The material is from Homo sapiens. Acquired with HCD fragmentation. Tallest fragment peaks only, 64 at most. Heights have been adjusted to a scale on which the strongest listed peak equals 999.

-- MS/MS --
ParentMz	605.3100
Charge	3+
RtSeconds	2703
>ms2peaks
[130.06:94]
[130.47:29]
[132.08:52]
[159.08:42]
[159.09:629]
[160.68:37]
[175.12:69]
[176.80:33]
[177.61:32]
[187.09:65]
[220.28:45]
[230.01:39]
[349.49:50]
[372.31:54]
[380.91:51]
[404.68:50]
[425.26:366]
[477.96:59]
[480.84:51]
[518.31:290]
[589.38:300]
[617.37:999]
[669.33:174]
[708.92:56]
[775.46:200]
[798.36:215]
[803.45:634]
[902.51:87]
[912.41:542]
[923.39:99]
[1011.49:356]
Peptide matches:
1. [Acetyl]-KSFLVWVNEEDHLR - firm
Formula: C83H124N22O24; Calculated mass: 1812.9159 Da; Precursor error: -4.2 ppm; Intensity explained: 75%; Bond coverage: 8 of 13; Source protein: Creatine kinase M-type (CKM, P06732); Organism: Homo sapiens; Observed mass: 1812.908 Da; Stretches of unproven order: K1-L4, E10-D11, H12-L13
Annotated peaks: 175.12: y1 +R, 425.26: y3 +HL, 669.33: y5 +ED, 798.36: y6 +E, 912.41: y7 +N, 1011.49: y8 +V, 518.31: b4, 617.37: b5 +V, 803.45: b6 +W, 902.51: b7 +V, 159.09: Imm-W